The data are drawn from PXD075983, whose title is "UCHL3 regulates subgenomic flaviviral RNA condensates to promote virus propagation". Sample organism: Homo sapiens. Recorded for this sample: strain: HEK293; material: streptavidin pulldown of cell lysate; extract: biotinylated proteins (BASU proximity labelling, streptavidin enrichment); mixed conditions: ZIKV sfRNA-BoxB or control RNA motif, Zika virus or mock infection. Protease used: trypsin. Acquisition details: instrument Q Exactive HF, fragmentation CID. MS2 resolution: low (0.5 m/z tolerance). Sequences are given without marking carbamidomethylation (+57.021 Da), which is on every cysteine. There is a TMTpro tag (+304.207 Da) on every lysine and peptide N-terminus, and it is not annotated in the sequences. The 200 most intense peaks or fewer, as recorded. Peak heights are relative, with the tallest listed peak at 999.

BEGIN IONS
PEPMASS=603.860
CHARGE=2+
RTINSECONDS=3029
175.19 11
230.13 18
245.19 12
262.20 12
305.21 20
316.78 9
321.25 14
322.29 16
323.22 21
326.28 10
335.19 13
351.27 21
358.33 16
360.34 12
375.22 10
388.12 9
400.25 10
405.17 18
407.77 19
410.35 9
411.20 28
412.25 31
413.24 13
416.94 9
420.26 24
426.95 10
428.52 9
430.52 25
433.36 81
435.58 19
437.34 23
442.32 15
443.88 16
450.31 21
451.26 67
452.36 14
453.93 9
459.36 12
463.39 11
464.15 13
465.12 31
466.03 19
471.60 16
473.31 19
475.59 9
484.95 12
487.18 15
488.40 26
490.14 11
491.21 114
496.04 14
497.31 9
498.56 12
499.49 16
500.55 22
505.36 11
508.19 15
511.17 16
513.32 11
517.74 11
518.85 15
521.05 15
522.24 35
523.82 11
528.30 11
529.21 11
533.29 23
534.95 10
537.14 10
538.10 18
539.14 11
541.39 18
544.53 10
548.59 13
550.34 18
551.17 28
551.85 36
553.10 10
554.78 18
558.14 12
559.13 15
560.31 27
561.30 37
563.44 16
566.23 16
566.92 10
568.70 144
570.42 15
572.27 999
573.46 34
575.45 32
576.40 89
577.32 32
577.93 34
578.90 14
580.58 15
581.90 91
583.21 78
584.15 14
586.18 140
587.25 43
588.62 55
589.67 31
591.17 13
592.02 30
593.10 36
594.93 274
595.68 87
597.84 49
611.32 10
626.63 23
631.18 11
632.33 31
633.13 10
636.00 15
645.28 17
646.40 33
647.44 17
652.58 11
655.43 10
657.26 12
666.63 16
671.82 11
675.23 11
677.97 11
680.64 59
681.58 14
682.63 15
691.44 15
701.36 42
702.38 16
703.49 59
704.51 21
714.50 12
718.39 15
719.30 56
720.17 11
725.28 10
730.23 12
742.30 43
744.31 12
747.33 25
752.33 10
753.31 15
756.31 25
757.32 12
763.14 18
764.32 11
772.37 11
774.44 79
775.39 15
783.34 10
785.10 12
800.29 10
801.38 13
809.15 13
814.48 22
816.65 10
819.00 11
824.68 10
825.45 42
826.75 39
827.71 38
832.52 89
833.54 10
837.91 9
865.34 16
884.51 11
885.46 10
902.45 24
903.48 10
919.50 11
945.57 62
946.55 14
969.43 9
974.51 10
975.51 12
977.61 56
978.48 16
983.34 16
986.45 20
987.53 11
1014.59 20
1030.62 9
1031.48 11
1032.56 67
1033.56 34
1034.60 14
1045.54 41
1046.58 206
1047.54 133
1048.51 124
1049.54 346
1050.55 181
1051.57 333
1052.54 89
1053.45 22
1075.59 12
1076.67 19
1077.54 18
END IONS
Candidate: QQASIISR
Confidence in the match: 0.90
Mods: only the fixed ones | Chemical formula: C45[13C]7H92N14[15N]2O16 | Matched intensity: 15% | Bond coverage: 7 of 7 | Source protein: Intraflagellar transport protein 81 homolog (IFT81, Q8WYA0) | Residues: 346-353 | Organism: Homo sapiens | Observed mass: 1205.705 Da | Residues the ladder does not order: none
Fragment ions:
594.93: precursor-H2O++
832.52: b5
595.68: precursor-NH3++
433.36: b1
774.44: y7
1032.56: b7
945.57: b6
701.36: b4-H2O
561.30: b2
1033.56: b7 isotope
646.40: y6
575.45: y5
632.33: b3
488.40: y4
533.29: a2
814.48: b5-H2O
647.44: y6 isotope
775.39: y7 isotope
946.55: b6 isotope
833.54: b5 isotope